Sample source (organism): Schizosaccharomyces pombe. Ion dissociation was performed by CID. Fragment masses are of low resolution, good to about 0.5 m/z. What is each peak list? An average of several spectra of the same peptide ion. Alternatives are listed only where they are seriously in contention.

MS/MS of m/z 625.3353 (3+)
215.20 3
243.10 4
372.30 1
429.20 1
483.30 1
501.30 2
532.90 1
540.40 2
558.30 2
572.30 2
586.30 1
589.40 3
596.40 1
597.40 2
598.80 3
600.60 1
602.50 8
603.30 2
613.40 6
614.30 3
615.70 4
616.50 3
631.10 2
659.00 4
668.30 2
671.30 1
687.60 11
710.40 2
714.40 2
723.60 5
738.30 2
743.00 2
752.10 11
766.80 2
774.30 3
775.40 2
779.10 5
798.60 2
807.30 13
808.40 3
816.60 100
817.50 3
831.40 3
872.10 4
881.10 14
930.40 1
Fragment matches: 774.30 [y_6], 752.10 [y_12 2+], 816.60 [y_13 2+ +E], 881.10 [y_14 2+ +Q], 613.40 [b_5], 807.30 [b_13 2+], 243.10 [y_2-H2O], 872.10 [y_14-H2O 2+], 614.30 [b_5 isotope], 775.40 [y_6 isotope]
Candidate peptides:
- IQEIEAEMRRTQKNK 0.99
Modified residues: none | Molecular formula: C77H136N26O26S | Monoisotopic mass: 1872.9840 Da | Backbone bonds with an ion: 6 of 14 | Protein's organism: Schizosaccharomyces pombe | Residues the ladder does not order: I4-E5, A6-R9, R10-K13, N14-K15